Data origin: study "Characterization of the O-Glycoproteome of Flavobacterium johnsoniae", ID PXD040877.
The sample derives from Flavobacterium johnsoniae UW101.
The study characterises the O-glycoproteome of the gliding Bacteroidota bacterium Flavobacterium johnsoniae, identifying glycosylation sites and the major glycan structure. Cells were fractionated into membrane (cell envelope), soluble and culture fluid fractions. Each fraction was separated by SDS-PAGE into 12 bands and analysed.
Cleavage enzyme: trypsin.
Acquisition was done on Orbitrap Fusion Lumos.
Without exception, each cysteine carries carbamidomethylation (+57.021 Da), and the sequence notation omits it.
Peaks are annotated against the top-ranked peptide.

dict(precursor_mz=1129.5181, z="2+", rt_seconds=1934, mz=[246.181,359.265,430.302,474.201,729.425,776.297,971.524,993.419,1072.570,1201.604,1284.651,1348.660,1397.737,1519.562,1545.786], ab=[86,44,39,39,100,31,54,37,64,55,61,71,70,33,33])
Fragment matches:
y2 246.181
y3 359.265
y4 430.302
y7 729.425
y9 971.524
y10 1072.570
y11 1201.604
y12-CH4SO 1284.651
y12 1348.660
y13-CH4SO 1397.737
Peptide: GTSGPSYM[Oxidation]LM[Oxidation]ETNQGNQALVK (0.90)
Calculated mass: 2257.0355 Da; Error: -6.1 ppm; Matched intensity: 79%; Measured neutral mass: 2257.022 Da; Order taken from the database: G1-L9, N13-Q14, G15-Q17, V20-K21